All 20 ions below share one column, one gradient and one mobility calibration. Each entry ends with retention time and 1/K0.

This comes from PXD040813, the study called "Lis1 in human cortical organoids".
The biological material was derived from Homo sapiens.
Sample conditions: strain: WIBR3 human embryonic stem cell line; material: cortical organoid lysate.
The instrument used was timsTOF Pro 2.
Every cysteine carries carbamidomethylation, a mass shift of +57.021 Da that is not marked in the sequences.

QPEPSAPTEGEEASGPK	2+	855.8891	19.4	1.012
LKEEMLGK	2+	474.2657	12.7	0.786
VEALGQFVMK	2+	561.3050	49.1	0.863
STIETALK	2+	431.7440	19.4	0.746
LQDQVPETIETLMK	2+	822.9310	64.2	1.012
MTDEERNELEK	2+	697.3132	10.4	0.920
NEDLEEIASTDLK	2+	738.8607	51.6	0.961
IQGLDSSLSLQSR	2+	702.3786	46.0	0.948
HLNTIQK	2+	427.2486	3.9	0.773
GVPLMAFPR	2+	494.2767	53.7	0.822
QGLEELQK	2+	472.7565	18.4	0.787
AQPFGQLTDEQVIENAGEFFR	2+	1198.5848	83.2	1.246
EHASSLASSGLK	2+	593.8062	11.3	0.861
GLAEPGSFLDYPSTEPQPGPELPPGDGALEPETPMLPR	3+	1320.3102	85.4	1.119
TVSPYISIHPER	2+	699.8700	34.5	0.971
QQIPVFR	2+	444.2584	33.2	0.794
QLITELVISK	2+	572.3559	55.2	0.891
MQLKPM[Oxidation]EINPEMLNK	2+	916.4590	46.5	1.075
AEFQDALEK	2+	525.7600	28.6	0.819
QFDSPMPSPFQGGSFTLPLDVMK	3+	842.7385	94.5	0.938